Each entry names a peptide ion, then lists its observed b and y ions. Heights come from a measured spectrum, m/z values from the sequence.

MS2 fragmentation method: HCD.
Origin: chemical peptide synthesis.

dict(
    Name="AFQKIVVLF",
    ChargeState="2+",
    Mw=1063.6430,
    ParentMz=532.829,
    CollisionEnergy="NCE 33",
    peaks=[(166.086,1.00,"y1"),(219.113,0.19,"b2"),(279.170,0.50,"y2"),(344.213,0.07,"b6 2+"),(347.171,0.14,"b3"),(475.266,0.11,"b4"),(588.350,0.32,"b5"),(687.419,0.78,"b6"),(786.487,0.83,"b7"),(846.545,0.06,"y7"),(899.571,0.10,"b8")]
)

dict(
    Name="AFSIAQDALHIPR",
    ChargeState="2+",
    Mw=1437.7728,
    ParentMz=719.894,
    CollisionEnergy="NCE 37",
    peaks=[(175.119,0.22,"y1"),(219.113,0.61,"b2"),(272.172,0.87,"y2"),(306.145,0.55,"b3"),(353.722,0.01,"y6 2+"),(385.256,0.28,"y3"),(411.235,0.03,"y7 2+"),(419.229,0.05,"b4"),(475.264,0.02,"y8 2+"),(490.266,0.03,"b5"),(510.783,0.10,"y9 2+"),(522.315,0.36,"y4"),(567.325,0.03,"y10 2+"),(610.841,0.03,"y11 2+"),(635.399,0.19,"y5"),(706.436,0.66,"y6"),(733.352,0.02,"b7"),(821.463,0.49,"y7"),(949.521,0.50,"y8"),(1020.559,1.00,"y9"),(1054.532,0.04,"b10"),(1133.643,0.14,"y10"),(1220.675,0.24,"y11")]
)

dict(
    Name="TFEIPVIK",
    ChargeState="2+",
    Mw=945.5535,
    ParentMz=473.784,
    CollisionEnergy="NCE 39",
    peaks=[(147.113,0.18,"y1"),(249.123,0.35,"b2"),(260.197,0.55,"y2"),(359.265,0.07,"y3"),(378.166,0.07,"b3"),(456.318,1.00,"y4"),(569.402,0.15,"y5"),(698.445,0.16,"y6"),(845.513,0.02,"y7")]
)

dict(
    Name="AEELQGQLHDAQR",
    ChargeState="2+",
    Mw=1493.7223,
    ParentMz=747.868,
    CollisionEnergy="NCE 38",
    peaks=[(175.119,0.22,"y1"),(201.087,1.00,"b2"),(303.178,0.07,"y2"),(330.130,0.66,"b3"),(370.196,0.03,"y6 2+"),(374.215,0.66,"y3"),(443.214,0.10,"b4"),(462.736,0.05,"y8 2+"),(489.242,0.33,"y4"),(526.765,0.02,"y9 2+"),(571.272,0.02,"b5"),(583.307,0.04,"y10 2+"),(626.300,0.46,"y5"),(628.294,0.02,"b6"),(647.829,0.01,"y11 2+"),(739.385,0.34,"y6"),(756.352,0.01,"b7"),(867.443,0.11,"y7"),(924.465,0.88,"y8"),(1052.523,0.34,"y9"),(1121.522,0.02,"b10"),(1165.607,0.12,"y10"),(1294.650,0.05,"y11")]
)

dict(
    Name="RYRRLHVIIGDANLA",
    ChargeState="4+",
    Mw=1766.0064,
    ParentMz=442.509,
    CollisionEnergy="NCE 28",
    peaks=[(203.139,0.06,"y2"),(365.561,0.03,"b8 3+"),(403.256,0.06,"b9 3+"),(422.263,0.06,"b10 3+"),(460.605,0.96,"b11 3+"),(484.285,0.43,"b12 3+"),(491.296,0.01,"b7 2+"),(522.299,1.00,"b13 3+"),(547.838,0.03,"b8 2+"),(604.380,0.01,"b9 2+"),(632.891,0.02,"b10 2+"),(690.405,0.16,"b11 2+"),(725.923,0.27,"b12 2+"),(782.945,0.09,"b13 2+")]
)